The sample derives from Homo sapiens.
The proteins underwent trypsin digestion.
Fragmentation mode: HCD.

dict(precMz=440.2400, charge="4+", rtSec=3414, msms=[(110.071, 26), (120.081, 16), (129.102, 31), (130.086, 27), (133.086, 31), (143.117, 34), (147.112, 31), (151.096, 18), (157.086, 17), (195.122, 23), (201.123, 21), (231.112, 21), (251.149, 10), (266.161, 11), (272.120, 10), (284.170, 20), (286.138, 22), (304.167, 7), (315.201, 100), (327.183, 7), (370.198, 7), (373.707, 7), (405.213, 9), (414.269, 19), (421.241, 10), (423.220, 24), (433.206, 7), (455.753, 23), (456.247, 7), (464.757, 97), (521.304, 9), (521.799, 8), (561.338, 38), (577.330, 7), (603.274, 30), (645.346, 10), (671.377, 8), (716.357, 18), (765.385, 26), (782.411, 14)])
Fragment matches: Imm-H (110.071), Imm-F (120.081), y1-H2O (129.102), y1-NH3 (130.086), y1 (147.112), y2-H2O (266.161), y2 (284.170), int. GID (286.138), y7++ (421.241), int. FGID (433.206), y8-H2O++ (455.753), y8-NH3++ (456.247), y8++ (464.757), y9++ (521.304), y5 (671.377)
Proposed peptide: [+42.0106]-EFGIDLISGLHHLHK, strong, 90%
Modifications: acetylation on the N-terminus
Chemical formula: C81H124N22O22
Precursor mass error: +2.7 ppm
Cleavages seen: 6 of 14
Precursor neutral mass: 1756.931 Da
Residues the ladder does not order: E1-L6, G9-L10, H11-L13